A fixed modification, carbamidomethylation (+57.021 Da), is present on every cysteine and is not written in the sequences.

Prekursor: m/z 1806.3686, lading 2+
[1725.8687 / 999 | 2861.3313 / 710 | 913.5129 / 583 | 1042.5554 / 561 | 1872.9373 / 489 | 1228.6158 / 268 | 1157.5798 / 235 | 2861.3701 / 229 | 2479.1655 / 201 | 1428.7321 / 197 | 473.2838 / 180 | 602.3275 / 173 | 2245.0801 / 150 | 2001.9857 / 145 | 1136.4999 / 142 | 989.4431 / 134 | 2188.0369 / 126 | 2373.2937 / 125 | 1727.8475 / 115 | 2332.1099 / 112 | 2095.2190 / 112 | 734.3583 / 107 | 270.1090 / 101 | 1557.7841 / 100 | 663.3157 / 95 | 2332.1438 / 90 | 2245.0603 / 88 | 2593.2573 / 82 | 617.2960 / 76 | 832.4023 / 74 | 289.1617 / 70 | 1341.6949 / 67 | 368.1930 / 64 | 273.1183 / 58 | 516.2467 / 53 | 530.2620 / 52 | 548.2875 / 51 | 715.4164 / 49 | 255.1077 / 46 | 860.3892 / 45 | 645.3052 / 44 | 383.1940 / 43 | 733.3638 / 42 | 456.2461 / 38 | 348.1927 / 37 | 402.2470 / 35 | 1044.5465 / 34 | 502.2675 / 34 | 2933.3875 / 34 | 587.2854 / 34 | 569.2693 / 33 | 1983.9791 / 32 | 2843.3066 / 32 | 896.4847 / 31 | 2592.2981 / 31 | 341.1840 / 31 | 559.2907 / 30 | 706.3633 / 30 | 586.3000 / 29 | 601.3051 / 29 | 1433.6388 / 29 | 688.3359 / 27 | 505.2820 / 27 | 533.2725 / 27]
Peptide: ANSLFFAPGDLFSGWEFPAESLADEPTIEALNR - near certain, 99%
Modified residues: none
Theoretical neutral mass: 3610.7256 Da
Precursor mass error: -0.8 ppm
Explained intensity: 70%
Backbone bonds with an ion: 21 of 32
Taxon: Streptomyces rimosus
Neutral mass: 3610.723 Da
Order not shown by the fragments: A1-S3, L4-F5, F6-A7, P8-L11, G14-W15, P18-A19, P26-T27, N32-R33
Ions assigned:
y(16): 1725.8687
y(8): 913.5129
y(9): 1042.5554
y(17): 1872.9373
y(11): 1228.6158
y(10): 1157.5798
y(26): 2861.3701
y(22): 2479.1655
y(13): 1428.7321
y(4): 473.2838
y(5): 602.3275
y(20): 2245.0801
y(18): 2001.9857
y(21): 2332.1099
b(7)-NH3: 734.3583
internal PGD: 270.1090
y(14): 1557.7841
b(6)-NH3: 663.3157
internal PGDLFS: 617.2960
y(2): 289.1617
y(12): 1341.6949
b(4)-H2O: 368.1930
b(3): 273.1183
b(5)-NH3: 516.2467
internal PGDLF: 530.2620
y(6): 715.4164
b(3)-H2O: 255.1077
internal PGDL: 383.1940
b(7)-H2O: 733.3638
internal SLF: 348.1927
y(3): 402.2470
y(18)-H2O: 1983.9791
y(8)-NH3: 896.4847
b(5): 533.2725

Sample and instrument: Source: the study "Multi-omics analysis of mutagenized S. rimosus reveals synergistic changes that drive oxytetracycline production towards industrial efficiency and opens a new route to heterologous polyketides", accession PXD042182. Material from Streptomyces rimosus subsp. rimosus was analysed. Sample details: material: cells. Peptides were produced with trypsin as the protease. Instrument | Q Exactive HF. The peak lists were processed by MaxQuant, which moves fragments of known charge to their 1+ m/z.